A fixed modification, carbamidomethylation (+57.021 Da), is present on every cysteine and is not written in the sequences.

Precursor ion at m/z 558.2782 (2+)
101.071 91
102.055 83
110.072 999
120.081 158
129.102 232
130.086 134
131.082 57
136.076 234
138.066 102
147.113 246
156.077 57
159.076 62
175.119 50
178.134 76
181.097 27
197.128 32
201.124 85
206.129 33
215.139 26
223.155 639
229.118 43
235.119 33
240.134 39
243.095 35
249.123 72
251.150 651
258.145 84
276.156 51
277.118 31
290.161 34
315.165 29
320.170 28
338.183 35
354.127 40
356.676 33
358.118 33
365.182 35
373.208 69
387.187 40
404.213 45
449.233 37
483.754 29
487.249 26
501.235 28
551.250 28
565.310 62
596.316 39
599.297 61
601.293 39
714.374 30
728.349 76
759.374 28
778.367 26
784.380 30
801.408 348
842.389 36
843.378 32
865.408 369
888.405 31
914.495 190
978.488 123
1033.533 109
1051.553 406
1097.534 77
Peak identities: 101.071 = Imm-Q, 102.055 = Imm-E, 110.072 = Imm-H, 129.102 = y1-18, 130.086 = y1-17, 147.113 = y1, 201.124 = internal-LS, 223.155 = a2, 251.150 = b2, 258.145 = y2-18, 276.156 = y2, 315.165 = internal-SLN, 320.170 = b3-18, 338.183 = b3, 356.676 = b6(2+), 387.187 = y3-17, 404.213 = y3, 487.249 = y4-64, 551.250 = y4, 565.310 = b5, 601.293 = y5-64, 714.374 = y6-64, 801.408 = y7-64, 865.408 = y7, 914.495 = y8-64, 978.488 = y8
Leading candidate: HLSLNM(+15.99)QEK - very strong
Modifications: oxidation on M6; Mass error: -2.0 ppm; Matched intensity: 66%

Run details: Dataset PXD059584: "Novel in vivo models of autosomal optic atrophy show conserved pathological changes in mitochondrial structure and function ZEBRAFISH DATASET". The sample material stems from Danio rerio. 25 larval heads lysed in LYSE buffer with beads and sonication; iST kit (PreOmics) digestion; C18 nano-LC (Ultimate 3000 RSLCnano) on Q Exactive, HCD; MaxQuant label-free quantification. Sample details: material: larval heads. Proteolysis: trypsin. MS/MS acquired on Q Exactive. Charge deconvolution was applied to those fragments whose charge was readable.